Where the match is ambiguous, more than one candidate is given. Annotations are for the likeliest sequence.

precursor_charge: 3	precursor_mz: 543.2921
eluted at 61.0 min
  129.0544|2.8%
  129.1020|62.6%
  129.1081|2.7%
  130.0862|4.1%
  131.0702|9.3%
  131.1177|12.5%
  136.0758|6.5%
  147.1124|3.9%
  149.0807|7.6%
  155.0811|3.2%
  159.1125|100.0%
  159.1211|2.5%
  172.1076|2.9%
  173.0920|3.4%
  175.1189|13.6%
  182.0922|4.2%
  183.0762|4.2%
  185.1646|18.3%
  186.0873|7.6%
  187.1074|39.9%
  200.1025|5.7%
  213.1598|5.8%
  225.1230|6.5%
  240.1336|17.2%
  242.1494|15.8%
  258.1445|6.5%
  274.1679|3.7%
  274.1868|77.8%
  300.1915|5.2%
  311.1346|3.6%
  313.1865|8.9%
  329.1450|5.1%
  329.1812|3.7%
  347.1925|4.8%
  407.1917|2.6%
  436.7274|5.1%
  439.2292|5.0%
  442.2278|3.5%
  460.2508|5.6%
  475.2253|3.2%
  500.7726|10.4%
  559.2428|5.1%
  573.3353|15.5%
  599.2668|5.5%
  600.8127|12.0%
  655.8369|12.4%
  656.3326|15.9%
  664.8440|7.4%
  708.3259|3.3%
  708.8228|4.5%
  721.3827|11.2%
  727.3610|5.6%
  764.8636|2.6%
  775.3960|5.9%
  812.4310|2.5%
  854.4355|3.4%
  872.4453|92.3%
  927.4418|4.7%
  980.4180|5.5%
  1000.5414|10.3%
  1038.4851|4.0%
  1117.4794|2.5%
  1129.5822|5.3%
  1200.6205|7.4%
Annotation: y1 at 175.1189, y2 at 274.1868, y4 at 460.2508, y5 at 573.3353, y7 at 775.3960, y8 at 872.4453, y8^2 at 436.7274, y9 at 1000.5414, y9^2 at 500.7726, y10 at 1129.5822, y11 at 1200.6205, y11^2 at 600.8127, y12^2 at 664.8440, y13^2 at 721.3827, b2 at 187.1074, b3 at 300.1915, y8-18 at 854.4355, y12-18^2 at 655.8369, y12-17^2 at 656.3326, a2 at 159.1125, internal QA-28 at 172.1076, internal VL-28 at 185.1646, internal QA at 200.1025, internal VL at 213.1598, internal EK-18 at 240.1336, internal LQ at 242.1494, internal EK at 258.1445, internal QAE-18 at 311.1346, internal LQA at 313.1865, internal QAE at 329.1450, internal AEK at 329.1812, internal LQAE at 442.2278, internal PSDLAD at 599.2668
Sequence: SVLQAEKPSDLADVR, 0.99
PTMs: none
Share of listed intensity explained: 73%
Cleavages seen: 11 of 14
Protein match: Protein transport protein SEC23 (AXG93_3719s1380, A0A176VM71)
Protein positions: 719-733
Order not shown by the fragments: S1-V2, S9-D10, A12-D13

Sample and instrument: Species sampled: Marchantia polymorpha. The protease used was trypsin. These are HCD spectra acquired on Orbitrap Exploris 480.